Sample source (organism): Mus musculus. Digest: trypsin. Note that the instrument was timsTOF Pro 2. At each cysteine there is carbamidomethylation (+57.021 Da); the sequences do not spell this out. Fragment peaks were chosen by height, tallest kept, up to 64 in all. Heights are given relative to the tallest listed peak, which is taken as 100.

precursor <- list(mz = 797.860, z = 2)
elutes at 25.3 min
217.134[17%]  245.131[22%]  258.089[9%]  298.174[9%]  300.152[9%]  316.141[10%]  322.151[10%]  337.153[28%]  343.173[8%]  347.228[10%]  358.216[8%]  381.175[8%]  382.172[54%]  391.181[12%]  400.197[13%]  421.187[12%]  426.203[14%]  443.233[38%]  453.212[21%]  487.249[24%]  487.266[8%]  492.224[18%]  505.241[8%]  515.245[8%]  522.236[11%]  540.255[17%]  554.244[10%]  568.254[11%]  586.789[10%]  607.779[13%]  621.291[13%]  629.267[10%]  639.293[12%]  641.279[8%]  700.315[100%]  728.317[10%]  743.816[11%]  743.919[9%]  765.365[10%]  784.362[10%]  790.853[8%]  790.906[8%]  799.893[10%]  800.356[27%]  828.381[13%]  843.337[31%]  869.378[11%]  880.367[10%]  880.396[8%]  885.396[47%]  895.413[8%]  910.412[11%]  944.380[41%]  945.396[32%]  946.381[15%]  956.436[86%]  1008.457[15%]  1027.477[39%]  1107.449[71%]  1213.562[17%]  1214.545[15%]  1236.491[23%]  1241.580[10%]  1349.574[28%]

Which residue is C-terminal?
It is arginine (R).

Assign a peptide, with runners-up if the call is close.
* FAYWAAGQPCPGGGR (confidence 99%)

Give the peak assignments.
b(3)	382.172
AYW internal	421.187
y(5)-NH3	426.203
y(5)	443.233
AYWA internal	492.224
b(4)	568.254
b(5)-H2O	621.291
b(5)	639.293
y(7)	700.315
y(8)	828.381
y(9)	885.396
b(8)	895.413
y(10)	956.436
y(11)	1027.477
y(12)	1213.562

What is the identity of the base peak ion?
What appears at m/z 700.315 is y(7), namely the last 7 residues (PCPGGGR), charge 1+.

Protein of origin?
Bone marrow proteoglycan (Prg2, Q61878), residues 183 to 197.

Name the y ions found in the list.
y5, y7, y8, y9, y10, y11 and y12.

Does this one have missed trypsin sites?
Zero.